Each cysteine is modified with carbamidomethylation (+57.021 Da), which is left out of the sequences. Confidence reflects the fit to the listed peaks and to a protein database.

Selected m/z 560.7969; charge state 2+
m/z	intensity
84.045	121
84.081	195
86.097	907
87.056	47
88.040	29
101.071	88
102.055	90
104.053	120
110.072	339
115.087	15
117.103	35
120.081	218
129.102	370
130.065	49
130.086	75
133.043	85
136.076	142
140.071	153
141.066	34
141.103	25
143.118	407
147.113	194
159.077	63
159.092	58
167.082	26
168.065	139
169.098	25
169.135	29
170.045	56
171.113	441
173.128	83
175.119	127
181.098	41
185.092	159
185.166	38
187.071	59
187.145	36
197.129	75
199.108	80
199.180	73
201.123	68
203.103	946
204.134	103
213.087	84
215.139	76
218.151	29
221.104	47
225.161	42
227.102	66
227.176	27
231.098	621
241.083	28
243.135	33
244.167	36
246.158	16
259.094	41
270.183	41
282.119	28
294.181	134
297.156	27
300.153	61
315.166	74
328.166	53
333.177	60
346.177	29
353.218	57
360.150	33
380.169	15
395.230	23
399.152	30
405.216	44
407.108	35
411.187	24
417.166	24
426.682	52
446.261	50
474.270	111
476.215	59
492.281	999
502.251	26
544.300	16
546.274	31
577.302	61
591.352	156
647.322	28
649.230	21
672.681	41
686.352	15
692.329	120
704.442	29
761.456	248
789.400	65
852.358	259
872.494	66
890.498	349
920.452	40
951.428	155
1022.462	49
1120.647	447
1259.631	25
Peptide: TEEGLVPTFK [0.99]
Modifications: none | Molecular formula: C51H81N11O17 | Precursor error: -1.7 ppm | Intensity explained: 62% | Bonds covered: 8 of 9 | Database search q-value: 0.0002 | Source protein: Opine dehydrogenase domain-containing protein (NEMVEDRAFT_v1g179381, A7RLH1) | Protein positions: 318-327 | Protein's organism: Nematostella vectensis | Neutral mass: 1119.579 Da | Order not fixed by the main ion series: T1-E2
Peaks accounted for:
mz,ion
147.113,y1+ +K
294.181,y2+ +F
395.230,y3+ +T
492.281,y4+ +P
591.352,y5+ +V
704.442,y6+ +L
761.456,y7+ +G
890.498,y8+ +E
231.098,b2+ +TE
417.166,b4+ +EG
129.102,y1-H2O+
130.086,y1-NH3+
474.270,y4-H2O+
872.494,y8-H2O+
213.087,b2-H2O+
399.152,b4-H2O+
203.103,a2+
143.118,internal GL-CO
159.077,internal EG-CO
169.135,internal VP-CO
171.113,internal GL
181.098,internal PT-H2O
187.071,internal EG
197.129,internal VP
199.108,internal PT
241.083,internal EE-H2O
259.094,internal EE
270.183,internal GLV
300.153,internal EGL
328.166,internal PTF-H2O
346.177,internal PTF
84.045,immonium E-H2O
84.081,immonium K-NH3
86.097,immonium L/I
102.055,immonium E
120.081,immonium F

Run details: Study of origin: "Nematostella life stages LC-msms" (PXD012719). The sample was taken from Nematostella vectensis. The peptides result from digestion with trypsin. The spectra were recorded on Q Exactive. Charge deconvolution was applied to those fragments whose charge was readable.